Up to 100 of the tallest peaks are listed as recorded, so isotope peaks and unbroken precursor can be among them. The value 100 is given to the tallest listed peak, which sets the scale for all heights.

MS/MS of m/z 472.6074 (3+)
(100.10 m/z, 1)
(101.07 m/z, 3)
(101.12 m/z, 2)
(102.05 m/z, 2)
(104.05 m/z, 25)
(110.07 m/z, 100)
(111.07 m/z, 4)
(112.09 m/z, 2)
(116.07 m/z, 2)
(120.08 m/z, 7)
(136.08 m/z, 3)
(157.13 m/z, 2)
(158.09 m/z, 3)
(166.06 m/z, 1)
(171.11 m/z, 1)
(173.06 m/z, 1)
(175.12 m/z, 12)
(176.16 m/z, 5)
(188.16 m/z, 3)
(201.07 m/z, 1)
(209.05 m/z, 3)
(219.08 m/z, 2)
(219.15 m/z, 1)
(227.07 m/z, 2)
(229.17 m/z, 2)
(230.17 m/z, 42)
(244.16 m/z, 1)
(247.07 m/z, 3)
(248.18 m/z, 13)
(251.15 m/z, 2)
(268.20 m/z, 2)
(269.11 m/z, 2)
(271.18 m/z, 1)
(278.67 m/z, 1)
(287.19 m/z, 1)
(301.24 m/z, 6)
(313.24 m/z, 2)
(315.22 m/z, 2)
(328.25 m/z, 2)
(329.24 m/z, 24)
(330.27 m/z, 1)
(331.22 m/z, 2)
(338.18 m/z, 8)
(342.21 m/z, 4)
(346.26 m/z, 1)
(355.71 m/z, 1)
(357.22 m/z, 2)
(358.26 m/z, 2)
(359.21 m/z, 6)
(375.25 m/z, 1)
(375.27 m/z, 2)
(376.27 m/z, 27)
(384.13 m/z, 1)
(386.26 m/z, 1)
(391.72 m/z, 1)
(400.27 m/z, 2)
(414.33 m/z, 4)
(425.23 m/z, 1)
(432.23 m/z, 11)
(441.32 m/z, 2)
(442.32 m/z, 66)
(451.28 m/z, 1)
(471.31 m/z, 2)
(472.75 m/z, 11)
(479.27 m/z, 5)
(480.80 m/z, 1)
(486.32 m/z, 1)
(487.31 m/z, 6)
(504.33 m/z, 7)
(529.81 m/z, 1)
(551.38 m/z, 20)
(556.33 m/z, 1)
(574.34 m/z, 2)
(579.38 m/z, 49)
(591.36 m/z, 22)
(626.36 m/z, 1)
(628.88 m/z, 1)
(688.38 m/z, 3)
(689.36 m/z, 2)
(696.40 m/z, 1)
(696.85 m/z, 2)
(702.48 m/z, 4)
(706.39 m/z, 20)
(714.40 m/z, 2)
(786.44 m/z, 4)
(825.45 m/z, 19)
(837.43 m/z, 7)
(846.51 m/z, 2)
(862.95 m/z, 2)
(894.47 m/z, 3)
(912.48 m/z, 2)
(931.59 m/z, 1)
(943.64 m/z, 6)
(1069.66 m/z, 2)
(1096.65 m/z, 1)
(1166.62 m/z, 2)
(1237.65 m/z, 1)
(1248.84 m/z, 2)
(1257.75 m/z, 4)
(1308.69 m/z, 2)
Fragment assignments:
ion	m/z
immonium Q	101.07
immonium M	104.05
immonium H	110.07
immonium H M+1	111.07
internal MD-CO	219.08
cleaved tag	230.17
y2-NH3^2	244.16
internal MD	247.07
internal LH	251.15
internal HM	269.11
a1	301.24
b1	329.24
b4^2	355.71
y1-H2O	358.26
y1	376.27
internal HMD	384.13
a2	414.33
b2	442.32
y2-H2O	486.32
y2-NH3	487.31
y2	504.33
a3	551.38
y3-NH3	574.34
b3	579.38
y3	591.36
y4-H2O	688.38
y4-NH3	689.36
y4	706.39
b5	825.45
y5	837.43
b6-H2O	894.47
b6	912.48
Candidate sequences:
  [+229.1629]-VLHMDSQK[+229.1629]	99%
Modifications: a TMT 6/10/11-plex tag on the N-terminus and a TMT 6/10/11-plex tag on K8
Elemental formula: C56[13C]8H108N14[15N]2O17S
Calculated mass: 1414.8008 Da
Mass error: -0.3 ppm
Share of listed intensity explained: 72%
Bonds covered: 7 of 7
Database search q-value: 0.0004
Protein's organism: Nematostella vectensis

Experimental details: The sample was obtained from Nematostella vectensis. Experimental condition: material: decellularized mesoglea (extracellular matrix). Enzymatic digestion was performed using trypsin. Acquired on Q Exactive.